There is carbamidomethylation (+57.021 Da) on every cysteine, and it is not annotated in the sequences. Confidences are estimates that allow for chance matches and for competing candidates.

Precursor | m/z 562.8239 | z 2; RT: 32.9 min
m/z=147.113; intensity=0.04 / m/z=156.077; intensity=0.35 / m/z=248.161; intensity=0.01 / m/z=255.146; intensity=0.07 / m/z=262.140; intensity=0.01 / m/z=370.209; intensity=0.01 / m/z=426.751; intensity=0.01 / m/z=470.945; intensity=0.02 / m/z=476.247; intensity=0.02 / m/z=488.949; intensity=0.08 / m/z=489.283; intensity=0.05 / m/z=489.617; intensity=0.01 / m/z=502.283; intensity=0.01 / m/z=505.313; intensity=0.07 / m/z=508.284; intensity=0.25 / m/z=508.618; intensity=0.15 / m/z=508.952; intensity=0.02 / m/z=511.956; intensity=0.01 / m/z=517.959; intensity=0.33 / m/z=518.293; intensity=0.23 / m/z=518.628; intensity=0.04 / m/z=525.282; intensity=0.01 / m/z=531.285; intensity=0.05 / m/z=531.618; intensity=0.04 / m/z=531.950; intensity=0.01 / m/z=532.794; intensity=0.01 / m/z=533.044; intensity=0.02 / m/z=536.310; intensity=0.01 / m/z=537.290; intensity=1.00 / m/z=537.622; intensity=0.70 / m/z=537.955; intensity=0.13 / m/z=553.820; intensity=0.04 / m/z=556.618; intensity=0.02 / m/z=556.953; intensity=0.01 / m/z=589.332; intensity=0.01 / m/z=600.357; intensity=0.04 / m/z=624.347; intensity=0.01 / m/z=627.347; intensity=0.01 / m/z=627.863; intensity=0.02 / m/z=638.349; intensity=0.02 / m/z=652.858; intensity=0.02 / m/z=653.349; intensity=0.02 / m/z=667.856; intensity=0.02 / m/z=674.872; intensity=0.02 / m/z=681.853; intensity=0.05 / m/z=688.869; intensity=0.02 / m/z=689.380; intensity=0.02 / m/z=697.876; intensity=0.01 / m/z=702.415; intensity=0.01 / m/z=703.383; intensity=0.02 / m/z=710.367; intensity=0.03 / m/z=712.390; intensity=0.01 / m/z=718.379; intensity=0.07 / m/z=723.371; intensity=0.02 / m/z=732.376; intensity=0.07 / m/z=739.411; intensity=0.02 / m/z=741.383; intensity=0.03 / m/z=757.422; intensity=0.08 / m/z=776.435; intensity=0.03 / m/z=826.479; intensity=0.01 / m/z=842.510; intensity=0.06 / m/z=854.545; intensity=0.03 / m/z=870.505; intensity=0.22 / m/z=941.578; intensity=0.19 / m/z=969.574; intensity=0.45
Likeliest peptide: DRLLASTLVH
Probability correct: 98%
Close rivals: none found
Formula: C49H85N15O15
Precursor error: -1.5 ppm
Intensity explained: 29%
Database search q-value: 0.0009
Peptide ends: one end was not made by the enzyme
Residues whose order the peaks leave open: R2-L4, A5-T7
Peaks accounted for: y1 156.077, y2 255.146, b7-H2O²⁺ 370.209, b8-H2O²⁺ 426.751, y9²⁺ 505.313, parent-H2O²⁺ 553.820, y6 627.347, b7-H2O 739.411, b7 757.422, a8 842.510, b8 870.505, a9 941.578, b9 969.574

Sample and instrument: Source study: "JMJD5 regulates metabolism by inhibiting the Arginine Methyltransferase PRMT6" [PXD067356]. The study's record names Homo sapiens and Mus musculus. Sample details: genotype: JMJD5 catalytically dead mutant. The protein sample was treated with trypsin for digestion. The spectra come from Orbitrap Fusion Lumos, and fragmentation was by HCD.